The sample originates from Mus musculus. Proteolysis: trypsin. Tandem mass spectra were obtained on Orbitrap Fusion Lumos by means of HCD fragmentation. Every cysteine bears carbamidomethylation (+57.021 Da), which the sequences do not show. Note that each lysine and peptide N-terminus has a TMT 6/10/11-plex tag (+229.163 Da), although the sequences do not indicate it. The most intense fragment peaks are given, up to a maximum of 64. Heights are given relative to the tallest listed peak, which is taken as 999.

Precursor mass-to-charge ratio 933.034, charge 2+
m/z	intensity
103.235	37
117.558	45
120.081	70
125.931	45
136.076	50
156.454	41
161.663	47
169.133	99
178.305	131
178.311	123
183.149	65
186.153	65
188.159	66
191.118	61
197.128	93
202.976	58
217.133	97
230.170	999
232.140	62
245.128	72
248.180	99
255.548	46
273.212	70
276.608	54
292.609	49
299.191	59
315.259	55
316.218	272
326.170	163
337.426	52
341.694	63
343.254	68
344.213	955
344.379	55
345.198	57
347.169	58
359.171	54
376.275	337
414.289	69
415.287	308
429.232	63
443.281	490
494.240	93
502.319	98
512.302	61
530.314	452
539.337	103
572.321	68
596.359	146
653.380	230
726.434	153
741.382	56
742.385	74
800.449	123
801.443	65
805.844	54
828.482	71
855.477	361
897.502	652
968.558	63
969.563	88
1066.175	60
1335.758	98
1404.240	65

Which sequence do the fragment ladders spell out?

At charge 2+, a precursor m/z of 933.034 gives a neutral mass of 1864.053 Da.

y ladder, read from the C-terminal end, beginning with water plus a proton (19.018):
y1 376.275: +357.257 = K(+229.16)
y2 539.337: +163.062 = Y
y3 596.359: +57.022 = G
y4 653.380: +57.021 = G
y5 800.449: +147.069 = F
y6 897.502: +97.053 = P
y ion 1335.758: +438.256 = an unread stretch
Beyond the last y ion, up to the whole peptide (MH+): 529.30 = a gap consistent with H + Y, or N + W, after taking off the terminal +229.16

The b series is read from the N-terminus and starts from a proton (1.007):
b1 344.213: +343.206 = N with the terminal +229.16
b2 443.281: +99.068 = V
b3 530.314: +87.033 = S
b5 726.434: +196.120 = a gap consistent with P + V
b6 855.477: +129.043 = E
b7 968.558: +113.081 = L/I

Putting the steps together: NVS[gap 196.120]ELPFGGYK. This is not a full sequence. Leu and Ile weigh the same, so both are written L.

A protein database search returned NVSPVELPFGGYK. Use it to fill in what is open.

PV weighs 196.121, for the gap of 196.120.
Total: 1864.050 Da calculated, 1864.053 Da from the precursor.

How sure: very strong, 99%
Peaks accounted for: 376.275 (y1), 539.337 (y2), 596.359 (y3), 653.380 (y4), 800.449 (y5), 897.502 (y6), 1335.758 (y10), 344.213 (b1), 443.281 (b2), 530.314 (b3), 726.434 (b5), 855.477 (b6), 968.558 (b7), 512.302 (b3-H2O), 316.218 (a1), 415.287 (a2), 502.319 (a3), 169.133 (int PV-CO), 197.128 (int PV), 217.133 (int PF-CO), 245.128 (int PF), 326.170 (int PVE), 359.171 (int PFGG), 120.081 (imm F), 136.076 (imm Y), 230.170 (intact tag)